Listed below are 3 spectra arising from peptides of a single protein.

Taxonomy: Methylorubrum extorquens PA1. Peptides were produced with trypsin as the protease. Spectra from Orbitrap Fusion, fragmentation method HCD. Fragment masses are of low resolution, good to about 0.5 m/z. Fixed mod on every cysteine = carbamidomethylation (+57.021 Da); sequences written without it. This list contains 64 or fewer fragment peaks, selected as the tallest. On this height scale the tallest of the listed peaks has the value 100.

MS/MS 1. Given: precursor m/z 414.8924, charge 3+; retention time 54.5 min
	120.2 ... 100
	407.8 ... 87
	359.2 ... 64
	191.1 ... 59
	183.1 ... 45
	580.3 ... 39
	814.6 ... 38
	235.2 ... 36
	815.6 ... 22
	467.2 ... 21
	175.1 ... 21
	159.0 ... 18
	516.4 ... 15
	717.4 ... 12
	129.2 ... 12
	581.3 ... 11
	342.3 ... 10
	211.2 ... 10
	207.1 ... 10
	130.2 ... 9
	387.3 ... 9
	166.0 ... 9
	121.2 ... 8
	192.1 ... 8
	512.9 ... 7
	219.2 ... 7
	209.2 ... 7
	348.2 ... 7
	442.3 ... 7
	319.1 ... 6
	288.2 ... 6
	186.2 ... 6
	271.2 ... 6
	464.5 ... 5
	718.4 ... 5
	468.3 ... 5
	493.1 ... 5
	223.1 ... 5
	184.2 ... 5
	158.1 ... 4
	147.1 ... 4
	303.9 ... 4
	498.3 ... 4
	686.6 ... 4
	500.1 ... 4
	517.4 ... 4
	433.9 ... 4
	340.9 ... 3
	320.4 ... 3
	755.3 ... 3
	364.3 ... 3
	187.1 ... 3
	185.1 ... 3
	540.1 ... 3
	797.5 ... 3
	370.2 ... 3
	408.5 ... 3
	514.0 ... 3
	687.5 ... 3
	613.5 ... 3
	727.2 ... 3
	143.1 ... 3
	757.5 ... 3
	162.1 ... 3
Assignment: AFPLPHIYER (confident, 99%)
Peak annotations: 120.2 imm. F, 158.1 y1-NH3+, 175.1 y1+, 191.1 a2+, 219.2 b2+, 288.2 a3+, 342.3 y8+++, 359.2 y5++, 407.8 y6++, 464.5 y7++, 467.2 y3+, 468.3 y3+ M+1, 512.9 y8++, 580.3 y4+, 581.3 y4+ M+1, 717.4 y5+, 718.4 y5+ M+1, 814.6 y6+, 815.6 y6+ M+1

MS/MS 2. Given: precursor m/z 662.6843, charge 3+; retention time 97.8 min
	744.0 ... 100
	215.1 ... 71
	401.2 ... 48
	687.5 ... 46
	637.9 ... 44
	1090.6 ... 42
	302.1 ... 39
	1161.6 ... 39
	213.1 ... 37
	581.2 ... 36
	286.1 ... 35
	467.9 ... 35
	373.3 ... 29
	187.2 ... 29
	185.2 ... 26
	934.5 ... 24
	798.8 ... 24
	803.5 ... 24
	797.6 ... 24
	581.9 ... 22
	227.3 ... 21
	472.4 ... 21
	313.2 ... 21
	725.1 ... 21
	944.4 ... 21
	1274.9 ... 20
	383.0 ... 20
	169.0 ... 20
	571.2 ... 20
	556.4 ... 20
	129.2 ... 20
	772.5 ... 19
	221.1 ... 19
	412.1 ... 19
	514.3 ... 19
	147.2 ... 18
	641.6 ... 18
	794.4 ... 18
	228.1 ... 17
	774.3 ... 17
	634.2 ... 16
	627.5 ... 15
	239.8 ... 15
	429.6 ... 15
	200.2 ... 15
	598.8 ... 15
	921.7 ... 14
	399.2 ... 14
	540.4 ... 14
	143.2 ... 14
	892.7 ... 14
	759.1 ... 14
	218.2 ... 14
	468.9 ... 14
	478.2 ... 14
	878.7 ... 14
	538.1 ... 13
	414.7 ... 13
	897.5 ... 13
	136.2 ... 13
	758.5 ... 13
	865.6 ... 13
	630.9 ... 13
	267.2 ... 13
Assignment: VDADVIVLAGVHFMAETAK (confident, 99%)
Peak annotations: 147.2 y1+, 187.2 a2+, 215.1 b2+, 218.2 y2+, 286.1 b3+, 399.2 y7++, 401.2 b4+, 467.9 y8++, 581.2 y11++, 637.9 y12++, 687.5 y13++, 744.0 y14++, 934.5 y8+, 1090.6 y10+, 1161.6 y11+

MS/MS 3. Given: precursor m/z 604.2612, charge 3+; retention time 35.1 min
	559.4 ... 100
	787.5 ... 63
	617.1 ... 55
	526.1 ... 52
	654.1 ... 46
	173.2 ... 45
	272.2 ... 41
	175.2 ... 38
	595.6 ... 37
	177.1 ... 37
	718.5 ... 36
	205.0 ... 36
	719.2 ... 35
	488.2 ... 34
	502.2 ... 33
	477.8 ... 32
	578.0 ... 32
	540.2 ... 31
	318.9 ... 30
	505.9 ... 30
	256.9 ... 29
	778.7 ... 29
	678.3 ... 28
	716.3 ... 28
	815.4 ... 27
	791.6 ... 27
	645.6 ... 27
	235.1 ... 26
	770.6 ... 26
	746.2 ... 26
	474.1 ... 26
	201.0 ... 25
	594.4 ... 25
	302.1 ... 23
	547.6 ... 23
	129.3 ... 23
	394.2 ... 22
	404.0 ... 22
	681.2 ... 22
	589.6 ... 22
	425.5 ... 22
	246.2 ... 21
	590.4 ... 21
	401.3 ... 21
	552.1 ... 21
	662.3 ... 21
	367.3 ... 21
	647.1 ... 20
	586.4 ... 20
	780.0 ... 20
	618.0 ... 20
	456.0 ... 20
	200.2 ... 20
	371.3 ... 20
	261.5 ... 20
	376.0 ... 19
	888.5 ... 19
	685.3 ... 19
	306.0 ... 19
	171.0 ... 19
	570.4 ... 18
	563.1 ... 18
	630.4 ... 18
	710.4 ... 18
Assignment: AESDVCCTSGNAADVVR (confident, 99%)
Peak annotations: 173.2 a2+, 175.2 y1+, 201.0 b2+, 401.3 y8++, 488.2 y4+, 502.2 b5+, 505.9 b9++, 559.4 y5+, 630.4 y6+, 662.3 b6+ or b13++, 888.5 y9+

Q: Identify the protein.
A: Quinolinate synthase (nadA, A0A2N9AQX7).

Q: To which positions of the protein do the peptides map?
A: AFPLPHIYER (15-24), VDADVIVLAGVHFMAETAK (86-104), AESDVCCTSGNAADVVR (156-172).

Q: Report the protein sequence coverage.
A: 13%, that is 46 of 347 residues.